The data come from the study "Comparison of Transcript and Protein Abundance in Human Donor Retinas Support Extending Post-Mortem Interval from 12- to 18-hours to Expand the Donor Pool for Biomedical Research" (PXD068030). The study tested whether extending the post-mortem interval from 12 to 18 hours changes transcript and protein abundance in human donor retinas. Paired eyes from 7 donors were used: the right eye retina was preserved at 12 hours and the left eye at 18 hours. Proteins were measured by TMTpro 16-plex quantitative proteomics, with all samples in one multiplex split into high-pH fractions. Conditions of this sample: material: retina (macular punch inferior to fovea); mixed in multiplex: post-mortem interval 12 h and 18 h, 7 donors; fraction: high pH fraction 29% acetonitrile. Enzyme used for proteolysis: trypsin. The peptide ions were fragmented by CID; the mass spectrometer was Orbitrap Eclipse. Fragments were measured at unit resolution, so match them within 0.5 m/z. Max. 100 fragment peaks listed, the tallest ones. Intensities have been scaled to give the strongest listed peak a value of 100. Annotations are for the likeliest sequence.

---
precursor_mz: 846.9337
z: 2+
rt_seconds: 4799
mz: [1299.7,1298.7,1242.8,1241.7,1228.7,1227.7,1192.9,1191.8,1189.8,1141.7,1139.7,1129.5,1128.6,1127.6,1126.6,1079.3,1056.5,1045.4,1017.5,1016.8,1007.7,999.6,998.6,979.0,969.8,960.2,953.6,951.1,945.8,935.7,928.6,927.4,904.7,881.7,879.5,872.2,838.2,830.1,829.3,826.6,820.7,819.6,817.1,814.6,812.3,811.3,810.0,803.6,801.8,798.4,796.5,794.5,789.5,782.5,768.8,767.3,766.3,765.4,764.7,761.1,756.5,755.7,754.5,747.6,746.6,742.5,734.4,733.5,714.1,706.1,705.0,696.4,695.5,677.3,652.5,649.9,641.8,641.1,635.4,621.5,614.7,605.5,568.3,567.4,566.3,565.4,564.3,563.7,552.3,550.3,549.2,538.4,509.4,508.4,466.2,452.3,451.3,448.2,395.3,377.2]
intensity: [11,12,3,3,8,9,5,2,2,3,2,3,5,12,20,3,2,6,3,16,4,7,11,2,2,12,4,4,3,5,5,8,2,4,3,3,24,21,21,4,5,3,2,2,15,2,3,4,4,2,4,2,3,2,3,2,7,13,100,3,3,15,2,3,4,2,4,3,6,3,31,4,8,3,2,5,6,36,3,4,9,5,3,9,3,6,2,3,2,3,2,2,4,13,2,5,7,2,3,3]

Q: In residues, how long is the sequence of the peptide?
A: Length: 14 residues.

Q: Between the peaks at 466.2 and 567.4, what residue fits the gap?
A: The gap comes to 101.2. The residue that fits is threonine (T), residue mass 101.0.

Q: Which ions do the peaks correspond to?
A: 395.3 y3 +QTF; 466.2 y4 +A; 567.4 y5 +T; 695.5 y7 +GA; 1241.7 y13; 565.4 b2 +[TMTpro]-FI; 652.5 b3 +S; 796.5 b5 +GS; 927.4 b6 +M; 998.6 b7 +A; 1126.6 b9 +GA; 1227.7 b10 +T; 1298.7 b11 +A; 550.3 y5-NH3; 879.5 y9-H2O; 838.2 precursor-H2O(2+); 568.3 y5+i; 696.4 y7+i; 928.6 b6+i; 999.6 b7+i; 1127.6 b9+i; 1228.7 b10+i; 1299.7 b11+i

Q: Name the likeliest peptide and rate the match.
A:
1) [TMTpro]-FISGSMAGATAQTF 99%

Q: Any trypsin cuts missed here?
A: Missed cleavages: none.

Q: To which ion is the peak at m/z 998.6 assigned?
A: Peak at m/z 998.6, assigned b7: the first 7 residues (FISGSMA), charge 1+.

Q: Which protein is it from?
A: Mitochondrial adenyl nucleotide antiporter SLC25A24 (SLC25A24, Q6NUK1), residues 292 to 305.